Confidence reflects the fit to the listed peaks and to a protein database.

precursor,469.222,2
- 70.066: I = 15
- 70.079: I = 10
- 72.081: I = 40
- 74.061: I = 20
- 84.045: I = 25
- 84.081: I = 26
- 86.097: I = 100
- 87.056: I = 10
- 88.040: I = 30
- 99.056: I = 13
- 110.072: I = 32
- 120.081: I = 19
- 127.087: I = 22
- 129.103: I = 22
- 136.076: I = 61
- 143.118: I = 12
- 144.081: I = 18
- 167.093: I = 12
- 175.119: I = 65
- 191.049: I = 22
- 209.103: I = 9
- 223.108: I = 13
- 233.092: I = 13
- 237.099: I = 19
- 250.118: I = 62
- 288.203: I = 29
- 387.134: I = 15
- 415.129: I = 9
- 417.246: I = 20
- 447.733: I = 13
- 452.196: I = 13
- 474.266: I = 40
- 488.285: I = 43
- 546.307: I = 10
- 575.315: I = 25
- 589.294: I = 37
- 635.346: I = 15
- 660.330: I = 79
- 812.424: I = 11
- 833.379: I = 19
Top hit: NYADGLER [0.99]
Mods: none
Calculated monoisotopic mass: 936.4301 Da
Explained intensity: 49%
Cleavages seen: 5 of 7
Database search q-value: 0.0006
From protein: 1-deoxy-D-xylulose 5-phosphate reductoisomerase (dxr, Q9KGU6)
Residues: 166-173
Annotated peaks:
175.119  y1
417.246  y3
474.266  y4
589.294  y5
660.330  y6
87.056  a1
250.118  a2
84.045  immonium E-H2O
86.097  immonium L/I
88.040  immonium D
136.076  immonium Y

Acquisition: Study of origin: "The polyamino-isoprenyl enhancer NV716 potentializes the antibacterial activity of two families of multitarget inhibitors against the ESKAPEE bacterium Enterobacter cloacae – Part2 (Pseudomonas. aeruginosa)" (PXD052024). The sample was taken from Pseudomonas aeruginosa BWHPSA046. Conditions of this sample: strain: PAO1; material: total cell lysate; extract: streptavidin enrichment of desthiobiotin-clicked proteins. Protease for the digest: trypsin. Instrument: Q Exactive Plus. Multiply charged fragments may be listed at their singly charged m/z, since the data were charge-deconvoluted.